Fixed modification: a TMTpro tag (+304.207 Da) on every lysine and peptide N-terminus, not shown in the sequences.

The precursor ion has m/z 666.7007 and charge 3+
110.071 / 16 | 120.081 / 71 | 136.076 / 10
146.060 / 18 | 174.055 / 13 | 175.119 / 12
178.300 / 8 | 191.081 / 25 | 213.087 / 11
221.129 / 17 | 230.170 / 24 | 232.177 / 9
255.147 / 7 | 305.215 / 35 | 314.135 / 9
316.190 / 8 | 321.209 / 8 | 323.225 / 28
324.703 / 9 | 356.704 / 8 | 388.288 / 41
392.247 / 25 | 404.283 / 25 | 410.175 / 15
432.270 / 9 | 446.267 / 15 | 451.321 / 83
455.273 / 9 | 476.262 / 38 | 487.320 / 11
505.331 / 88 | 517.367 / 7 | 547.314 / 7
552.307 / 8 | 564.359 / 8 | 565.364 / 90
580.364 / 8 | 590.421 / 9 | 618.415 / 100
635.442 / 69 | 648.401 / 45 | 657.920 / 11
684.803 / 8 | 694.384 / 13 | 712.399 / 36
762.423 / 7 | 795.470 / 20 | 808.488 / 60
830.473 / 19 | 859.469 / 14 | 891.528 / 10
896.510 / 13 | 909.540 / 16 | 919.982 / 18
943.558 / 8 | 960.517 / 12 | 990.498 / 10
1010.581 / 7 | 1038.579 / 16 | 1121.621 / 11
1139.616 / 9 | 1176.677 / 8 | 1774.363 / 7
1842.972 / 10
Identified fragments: 451.32: y1 +K, 565.36: y2 +N, 712.40: y3 +M[Oxidation], 356.70: y3 2+, 859.47: y4 +F, 960.52: y5 +T, 392.25: b1 +S, 505.33: b2 +L, 618.42: b3 +L, 808.49: b4 +W[Trp->Kynurenin], 909.54: b5 +T, 1038.58: b6 +E, 648.40: y3-CH4SO, 694.38: y3-H2O, 324.70: y3-CH4SO 2+, 795.47: y4-CH4SO, 487.32: b2-H2O, 891.53: b5-H2O, 1121.62: b7-H2O, 590.42: a3, 1010.58: a6, 120.08: imm F, 305.22: tag ion
First choice: SLLW[Trp->Kynurenin]TETFM[Oxidation]NK
P(correct): 90%
Calculated mass: 1997.0789 Da; Share of listed intensity explained: 56%; Cleavages seen: 10 of 10; Source protein: Integrin alpha-V (Itgav, P43406); Location: 927-937; Organism: Mus musculus; Observed mass: 1997.080 Da; Order taken from the database: none

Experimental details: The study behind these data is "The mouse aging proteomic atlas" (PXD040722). The sample material stems from Mus musculus. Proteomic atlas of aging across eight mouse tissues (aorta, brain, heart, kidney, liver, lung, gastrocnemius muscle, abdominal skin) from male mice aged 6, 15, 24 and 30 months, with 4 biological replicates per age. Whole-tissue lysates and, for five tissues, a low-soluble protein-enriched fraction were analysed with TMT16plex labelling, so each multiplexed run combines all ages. Sample details: strain: C57BL/6J; genotype: wild type; mixed in run: ages 6, 15, 24 and 30 months. Peptides were produced with trypsin as the protease. Acquisition instrument: Orbitrap Fusion Lumos.